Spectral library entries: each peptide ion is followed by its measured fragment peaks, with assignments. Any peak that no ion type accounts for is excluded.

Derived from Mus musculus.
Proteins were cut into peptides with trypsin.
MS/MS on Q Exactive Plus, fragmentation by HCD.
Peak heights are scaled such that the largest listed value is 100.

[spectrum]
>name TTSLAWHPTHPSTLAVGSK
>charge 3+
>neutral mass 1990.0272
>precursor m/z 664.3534
# mass/charge,rel. int. %,assignment
147.1131,27.1,y1
157.0976,43.3,int(VG)
159.0921,23.6,imm. W
173.1290,22.1,int(SL-CO)
175.1082,69.0,a2
185.0925,45.2,b2-H2O
201.1238,17.6,int(SL)
203.1029,53.8,b2
228.1351,49.4,int(AVG)
235.1199,28.0,int(HP)
272.1250,56.7,b3-H2O
290.1346,12.2,b3
291.1672,44.8,y3
324.1456,34.4,int(WH)
385.2090,16.6,b4-H2O
390.2357,21.9,y4
395.1821,30.8,int(AWH)
430.2487,36.0,y9^2+
461.2736,17.7,y5
597.8295,32.6,y12^2+
657.3541,18.6,y13-H2O^2+
657.8540,20.0,y13-H2O^2+ isotope
666.3568,27.5,y13^2+
675.4016,15.4,y7
759.4009,17.8,y14^2+
762.4391,15.8,y8
794.9150,33.7,y15^2+
851.4507,13.3,y16^2+
859.4895,78.2,y9
894.9755,47.7,y17^2+
996.5403,12.9,y10
1194.6494,100.0,y12
P(correct): 0.99